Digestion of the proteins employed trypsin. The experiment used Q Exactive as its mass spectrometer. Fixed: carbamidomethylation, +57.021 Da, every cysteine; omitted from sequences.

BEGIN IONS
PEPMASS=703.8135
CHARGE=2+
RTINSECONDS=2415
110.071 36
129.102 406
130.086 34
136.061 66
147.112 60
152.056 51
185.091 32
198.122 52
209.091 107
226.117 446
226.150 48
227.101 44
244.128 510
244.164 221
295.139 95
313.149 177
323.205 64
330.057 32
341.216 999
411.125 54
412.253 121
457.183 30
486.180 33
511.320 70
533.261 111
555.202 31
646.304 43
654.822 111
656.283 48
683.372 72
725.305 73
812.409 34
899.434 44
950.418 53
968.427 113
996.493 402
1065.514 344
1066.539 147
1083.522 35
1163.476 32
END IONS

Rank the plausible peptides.
DKS[Phospho]PSEGDVAPPK
Estimated confidence: confident, 99%

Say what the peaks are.
147.11 y1 +K; 244.16 y2 +P; 341.22 y3 +P; 412.25 y4 +A; 511.32 y5 +V; 683.37 y7 +GD; 812.41 y8 +E; 899.43 y9 +S; 996.49 y10 +P; 244.13 b2 +DK; 411.13 b3 +S[Phospho]; 129.10 y1-H2O; 130.09 y1-NH3; 323.21 y3-H2O; 1065.51 y11-H3PO4; 533.26 y11-H3PO4++; 226.12 b2-H2O; 227.10 b2-NH3; 313.15 b3-H3PO4; 968.43 b10-H3PO4; 654.82 p-H3PO4++; 185.09 internal-PS; 486.18 internal-PSEGD

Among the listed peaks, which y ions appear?
y1, y2, y3, y4, y5, y7, y8, y9 and y10.

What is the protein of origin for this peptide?
CRACD like (Cracdl, A0A8I6AQQ3, Rattus norvegicus), residues 511 to 523; number of other genes with the same peptide: 1.

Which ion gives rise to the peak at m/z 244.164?
For m/z 244.164, the assignment is y2: the last 2 residues (PK), charge 1+.

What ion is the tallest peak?
m/z 341.216 is identified as y3, representing the last 3 residues (PPK), charge 1+.